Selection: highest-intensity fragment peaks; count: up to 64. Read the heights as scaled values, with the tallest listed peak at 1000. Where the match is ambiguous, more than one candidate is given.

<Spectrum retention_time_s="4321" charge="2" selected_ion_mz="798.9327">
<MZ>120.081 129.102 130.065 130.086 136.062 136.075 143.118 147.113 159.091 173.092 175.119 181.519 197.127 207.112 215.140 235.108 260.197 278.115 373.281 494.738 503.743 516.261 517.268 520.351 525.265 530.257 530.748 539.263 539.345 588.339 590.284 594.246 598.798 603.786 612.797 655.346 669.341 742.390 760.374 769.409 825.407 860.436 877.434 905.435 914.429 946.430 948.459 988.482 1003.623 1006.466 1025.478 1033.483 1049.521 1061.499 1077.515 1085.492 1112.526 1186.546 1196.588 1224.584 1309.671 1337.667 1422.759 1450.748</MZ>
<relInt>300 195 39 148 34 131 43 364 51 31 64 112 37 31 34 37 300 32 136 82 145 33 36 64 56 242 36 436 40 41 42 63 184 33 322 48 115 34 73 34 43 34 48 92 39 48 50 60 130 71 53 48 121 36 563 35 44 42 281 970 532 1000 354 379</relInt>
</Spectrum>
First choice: YNC(cam)RPTITAFLIK
P(correct): 99%
Mods: carbamidomethylation on C3; Elemental formula: C73H117N19O19S; Calculated monoisotopic mass: 1595.8494 Da; Precursor error: +0.9 ppm; Share of listed intensity explained: 82%; Bond coverage: 8 of 12; Source protein: Dihydrolipoamide acetyltransferase component of pyruvate dehydrogenase complex (TGME49_319920, A0A125YJJ9); Species: Toxoplasma gondii; Order not shown by the fragments: Y1-N2, C3-R4, P5-I7
Peak labels: imm(F) = 120.081, y1-H2O = 129.102, y1-NH3 = 130.086, imm(Y) = 136.075, y1 = 147.113, int. TA = 173.092, int. TI-H2O = 197.127, int. TI = 215.140, y2 = 260.197, b2 = 278.115, y3 = 373.281, b8-H2O++ = 494.738, b8++ = 503.743, y4 = 520.351, b9-H2O++ = 530.257, b9-NH3++ = 530.748, b9++ = 539.263, b4 = 594.246, b10-H2O++ = 603.786, b10++ = 612.797, b11++ = 669.341, a7 = 877.434, b7 = 905.435, y9 = 1003.623, a9 = 1049.521, b9 = 1077.515, a10 = 1196.588, b10 = 1224.584, a11 = 1309.671, b11 = 1337.667, a12 = 1422.759, b12 = 1450.748

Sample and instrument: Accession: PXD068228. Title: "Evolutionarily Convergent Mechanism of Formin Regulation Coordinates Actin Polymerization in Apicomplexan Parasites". Species sampled: Toxoplasma gondii ME49. Sample details: strain: ME49; extract: in-gel tryptic digest. The digest was prepared with trypsin. Spectrometer: Orbitrap Eclipse.